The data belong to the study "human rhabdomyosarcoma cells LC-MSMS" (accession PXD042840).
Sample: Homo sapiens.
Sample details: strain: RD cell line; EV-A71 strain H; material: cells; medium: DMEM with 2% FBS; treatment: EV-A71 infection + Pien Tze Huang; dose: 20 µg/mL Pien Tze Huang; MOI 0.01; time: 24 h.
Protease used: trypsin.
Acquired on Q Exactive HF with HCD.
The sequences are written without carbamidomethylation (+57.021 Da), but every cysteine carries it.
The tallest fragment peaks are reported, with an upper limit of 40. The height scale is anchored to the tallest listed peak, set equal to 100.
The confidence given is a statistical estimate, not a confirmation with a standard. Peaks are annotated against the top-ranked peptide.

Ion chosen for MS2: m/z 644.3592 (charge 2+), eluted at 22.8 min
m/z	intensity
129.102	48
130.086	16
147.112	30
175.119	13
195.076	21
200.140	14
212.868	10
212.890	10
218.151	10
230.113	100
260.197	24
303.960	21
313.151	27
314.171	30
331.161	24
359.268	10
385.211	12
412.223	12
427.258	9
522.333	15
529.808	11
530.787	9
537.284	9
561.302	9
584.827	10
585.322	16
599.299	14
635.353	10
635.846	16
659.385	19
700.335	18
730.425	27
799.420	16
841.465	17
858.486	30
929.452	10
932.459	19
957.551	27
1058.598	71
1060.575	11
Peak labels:
147.112,y1 +K
260.197,y2 +L
359.268,y3 +V
522.333,y4 +Y
659.385,y5 +H
730.425,y6 +A
858.486,y7 +Q
957.551,y8 +V
1058.598,y9 +T
529.808,y9^2+
230.113,b2 +TQ
331.161,b3 +T
929.452,b8
129.102,y1-H2O
130.086,y1-NH3
841.465,y7-NH3
584.827,y10-H2O^2+
585.322,y10-NH3^2+
313.151,b3-H2O
412.223,b4-H2O
635.353,parent-H2O^2+
635.846,parent-NH3^2+
Ranked matches:
- TQTVQAHYVLK - 99%
Formula: C58H94N16O17
Error: +4.3 ppm
Explained intensity: 69%
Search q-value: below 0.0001
Neutral mass: 1286.704 Da